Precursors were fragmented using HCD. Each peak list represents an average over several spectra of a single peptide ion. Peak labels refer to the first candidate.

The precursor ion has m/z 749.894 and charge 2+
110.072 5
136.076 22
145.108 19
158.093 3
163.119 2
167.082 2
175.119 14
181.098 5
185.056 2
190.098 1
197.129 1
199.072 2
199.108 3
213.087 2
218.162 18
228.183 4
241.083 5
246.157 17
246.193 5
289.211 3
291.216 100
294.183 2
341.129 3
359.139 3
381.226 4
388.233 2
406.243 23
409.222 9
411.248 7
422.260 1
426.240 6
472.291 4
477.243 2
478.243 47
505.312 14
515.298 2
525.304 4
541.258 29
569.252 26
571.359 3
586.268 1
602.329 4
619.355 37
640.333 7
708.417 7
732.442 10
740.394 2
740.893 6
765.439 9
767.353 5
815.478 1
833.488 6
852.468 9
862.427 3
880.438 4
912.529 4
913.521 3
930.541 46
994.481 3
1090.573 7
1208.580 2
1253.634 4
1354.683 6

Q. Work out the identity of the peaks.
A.
291.216: y1
406.243: y2
505.312: y3
619.355: y4
732.442: y5
833.488: y6
930.541: y7
1090.573: y8
1253.634: y9
246.157: b1
409.222: b2
569.252: b3
767.353: b5
880.438: b6
994.481: b7
1208.580: b9
388.233: y2-H2O
602.329: y4-NH3
815.478: y6-H2O
912.529: y7-H2O
913.521: y7-NH3
862.427: b6-H2O
218.162: a1
381.226: a2
541.258: a3
740.893: parent-H2O++
181.098: internal PT-H2O
199.108: internal PT
341.129: internal C[Carbamidomethyl]PT-H2O
359.139: internal C[Carbamidomethyl]PT
426.240: internal PTIN
525.304: internal PTINV
640.333: internal PTINVD
136.076: Imm-Y
145.108: whole tag

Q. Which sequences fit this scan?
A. [iTRAQ4plex]-TYC[Carbamidomethyl]PTINVDK[iTRAQ4plex] [0.99]

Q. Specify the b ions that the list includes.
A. b1, b2, b3, b5, b6, b7 and b9.

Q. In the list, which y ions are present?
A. y1, y2, y3, y4, y5, y6, y7, y8 and y9.